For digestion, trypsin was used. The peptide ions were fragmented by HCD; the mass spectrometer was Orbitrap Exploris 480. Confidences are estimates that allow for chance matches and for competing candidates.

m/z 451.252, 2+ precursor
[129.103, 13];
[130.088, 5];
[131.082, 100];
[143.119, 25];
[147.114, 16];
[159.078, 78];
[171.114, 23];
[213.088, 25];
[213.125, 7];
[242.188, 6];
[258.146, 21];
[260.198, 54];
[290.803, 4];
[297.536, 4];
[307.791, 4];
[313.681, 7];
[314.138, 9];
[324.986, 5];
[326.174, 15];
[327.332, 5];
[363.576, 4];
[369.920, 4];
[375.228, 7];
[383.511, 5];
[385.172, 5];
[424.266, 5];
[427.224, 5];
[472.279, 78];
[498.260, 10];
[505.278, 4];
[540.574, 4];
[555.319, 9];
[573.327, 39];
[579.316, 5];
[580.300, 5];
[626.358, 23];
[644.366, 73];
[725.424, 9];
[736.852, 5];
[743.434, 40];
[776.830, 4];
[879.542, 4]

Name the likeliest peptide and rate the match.
SAVATPDLK
Est. probability: 99%

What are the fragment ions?
y1 (147.114); y2 (260.198); y3 (375.228); y4 (472.279); y5 (573.327); y6 (644.366); y7 (743.434); b2 (159.078); b3 (258.146); y1-H2O (129.103); y1-NH3 (130.088); y2-H2O (242.188); y5-H2O (555.319); y6-H2O (626.358); y6-H2O++ (313.681); y7-H2O (725.424); a2 (131.082); internal-AV-CO (143.119); internal-AV (171.114); internal-PD (213.088); internal-TPD (314.138); internal-PDL (326.174); internal-ATPD (385.172); internal-TPDL (427.224)

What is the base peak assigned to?
That's a2 at m/z 131.082, in other words the first 2 residues (SA), charge 1+, minus CO.

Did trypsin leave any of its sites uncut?
Zero.